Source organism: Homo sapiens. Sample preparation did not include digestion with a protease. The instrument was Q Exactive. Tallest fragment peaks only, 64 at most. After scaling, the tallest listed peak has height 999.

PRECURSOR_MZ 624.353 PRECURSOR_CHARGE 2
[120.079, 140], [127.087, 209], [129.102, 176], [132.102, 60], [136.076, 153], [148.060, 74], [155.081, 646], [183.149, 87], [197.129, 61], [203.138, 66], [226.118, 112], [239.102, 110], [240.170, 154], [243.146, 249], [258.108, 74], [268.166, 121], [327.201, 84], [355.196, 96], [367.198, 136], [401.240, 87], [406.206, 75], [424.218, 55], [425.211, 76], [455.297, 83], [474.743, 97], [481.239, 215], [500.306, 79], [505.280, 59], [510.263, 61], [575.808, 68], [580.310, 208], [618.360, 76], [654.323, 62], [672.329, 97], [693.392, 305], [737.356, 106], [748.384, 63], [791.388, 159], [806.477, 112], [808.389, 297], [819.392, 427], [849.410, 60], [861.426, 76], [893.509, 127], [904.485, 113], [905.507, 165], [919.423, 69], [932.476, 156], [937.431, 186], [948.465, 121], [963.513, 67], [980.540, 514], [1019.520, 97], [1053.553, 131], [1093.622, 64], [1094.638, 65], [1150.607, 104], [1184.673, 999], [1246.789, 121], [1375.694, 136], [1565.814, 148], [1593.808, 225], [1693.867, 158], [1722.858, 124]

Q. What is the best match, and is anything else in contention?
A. GPISSILVNKYG (confidence 0.99)

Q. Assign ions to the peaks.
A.
ion	m/z
a2+	127.087
imm Y	136.076
b2+	155.081
y2+	239.102
a3+	240.170
b3+	268.166
a4+	327.201
b4+	355.196
y3+	367.198
ISSI internal	401.240
NKY internal	406.206
b5-H2O+	424.218
LVNK internal	455.297
y4+	481.239
VNKY internal	505.280
y5+	580.310
y6+	693.392
y7+	806.477
y8+	893.509
y9-NH3+	963.513
y9+	980.540
y10+	1093.622

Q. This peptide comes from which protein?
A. Monocarboxylate transporter 1 (SLC16A1, P53985), residues 73 to 84.

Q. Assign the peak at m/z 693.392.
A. The ion y6+ accounts for m/z 693.392: the last 6 residues (LVNKYG), charge 1+.

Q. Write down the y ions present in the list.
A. y2, y3, y4, y5, y6, y7, y8, y9 and y10.

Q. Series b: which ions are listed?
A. b2, b3 and b4.